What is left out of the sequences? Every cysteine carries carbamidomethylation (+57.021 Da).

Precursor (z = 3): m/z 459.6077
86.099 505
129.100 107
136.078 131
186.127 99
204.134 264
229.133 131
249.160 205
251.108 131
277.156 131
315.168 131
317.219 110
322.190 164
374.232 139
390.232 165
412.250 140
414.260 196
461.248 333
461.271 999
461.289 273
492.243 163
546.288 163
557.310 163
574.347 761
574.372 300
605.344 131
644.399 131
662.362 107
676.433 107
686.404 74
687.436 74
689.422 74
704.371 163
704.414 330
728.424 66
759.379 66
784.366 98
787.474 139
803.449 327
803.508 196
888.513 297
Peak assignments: 86.099 -> immonium L/I, 136.078 -> immonium Y, 204.134 -> y2, 249.160 -> a2, 277.156 -> b2, 315.168 -> internal VTGG, 317.219 -> y3, 374.232 -> y4, 390.232 -> b3, 461.271 -> y5, 574.347 -> y6, 787.474 -> y9, 888.513 -> y10
Peptide candidates:
  YILVTGGVISGIGK (99%)
Chemical formula: C64H109N15O18 | Monoisotopic mass: 1375.8075 Da | Matched intensity: 48%

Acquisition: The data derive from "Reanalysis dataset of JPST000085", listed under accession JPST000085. Species: Homo sapiens. Experimental condition: strain: 585A1 induced pluripotent stem cell line; material: cells. Proteins were subjected to digestion with trypsin. Instrument | TripleTOF 5600.